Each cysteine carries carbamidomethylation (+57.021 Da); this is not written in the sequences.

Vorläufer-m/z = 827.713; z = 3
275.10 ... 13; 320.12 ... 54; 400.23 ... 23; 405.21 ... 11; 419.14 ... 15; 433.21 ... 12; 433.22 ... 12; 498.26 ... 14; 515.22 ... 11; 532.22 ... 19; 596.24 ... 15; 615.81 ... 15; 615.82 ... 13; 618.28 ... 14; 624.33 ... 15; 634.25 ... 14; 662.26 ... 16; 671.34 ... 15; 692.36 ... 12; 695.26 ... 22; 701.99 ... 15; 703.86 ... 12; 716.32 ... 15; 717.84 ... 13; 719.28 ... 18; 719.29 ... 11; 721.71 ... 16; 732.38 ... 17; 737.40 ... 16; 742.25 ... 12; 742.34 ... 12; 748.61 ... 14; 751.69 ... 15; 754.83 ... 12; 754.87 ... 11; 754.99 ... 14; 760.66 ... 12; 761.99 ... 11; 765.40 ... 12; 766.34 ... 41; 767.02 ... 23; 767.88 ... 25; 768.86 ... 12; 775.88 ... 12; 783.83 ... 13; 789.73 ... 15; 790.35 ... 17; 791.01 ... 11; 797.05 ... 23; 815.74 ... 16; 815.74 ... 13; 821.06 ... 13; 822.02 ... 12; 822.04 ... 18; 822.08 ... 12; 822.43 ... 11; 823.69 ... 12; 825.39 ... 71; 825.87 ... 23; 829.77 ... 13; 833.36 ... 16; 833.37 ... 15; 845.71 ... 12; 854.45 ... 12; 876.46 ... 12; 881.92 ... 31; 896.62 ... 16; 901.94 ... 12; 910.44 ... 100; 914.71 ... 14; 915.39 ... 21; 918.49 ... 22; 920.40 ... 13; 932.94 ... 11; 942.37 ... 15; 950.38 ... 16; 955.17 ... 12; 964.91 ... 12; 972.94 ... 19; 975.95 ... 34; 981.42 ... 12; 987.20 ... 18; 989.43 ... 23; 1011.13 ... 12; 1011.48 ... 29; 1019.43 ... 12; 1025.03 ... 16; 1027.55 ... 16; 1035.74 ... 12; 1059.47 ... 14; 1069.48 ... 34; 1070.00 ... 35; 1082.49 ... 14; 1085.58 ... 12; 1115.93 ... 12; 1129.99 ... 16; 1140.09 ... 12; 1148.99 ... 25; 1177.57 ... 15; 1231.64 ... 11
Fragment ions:
400.23 y3
624.33 y5
737.40 y6
1177.57 y9
767.88 y12++
825.39 y13++
881.92 y14++
910.44 y15++
975.95 y16++
1011.48 y17++
1148.99 y19++
766.34 y19+++
662.26 b6
719.28 b7
822.04 p-NH3+++
Plausible peptides:
1. IACDAMGIN[Deamidated]EDIYNYLSHPQR (95%)
Elemental formula: C106H161N29O36S2
Calculated mass: 2480.1100 Da
Bonds covered: 11 of 20
Protein match: Glutamate dehydrogenase (NEF87_004432, A0ABY6HZ48)
Protein positions: 17-37
Neutral mass: 2480.117 Da
Residues the ladder does not order: I1-A2, C3-D4, E10-I12, Y13-Y15, S17-H18, P19-R21

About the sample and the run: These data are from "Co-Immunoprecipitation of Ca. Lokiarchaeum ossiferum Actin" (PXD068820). Sample origin: Candidatus Lokiarchaeum ossiferum. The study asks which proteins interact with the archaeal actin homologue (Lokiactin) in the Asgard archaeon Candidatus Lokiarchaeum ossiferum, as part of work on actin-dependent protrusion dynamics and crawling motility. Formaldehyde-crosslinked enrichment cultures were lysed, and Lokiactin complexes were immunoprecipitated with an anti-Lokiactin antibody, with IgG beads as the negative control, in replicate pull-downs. Sample details: material: formaldehyde-crosslinked cell lysate; treatment: IgG beads (control); extract: immunoprecipitation, on-bead digest. Peptides were produced with trypsin as the protease. Recorded on timsTOF HT.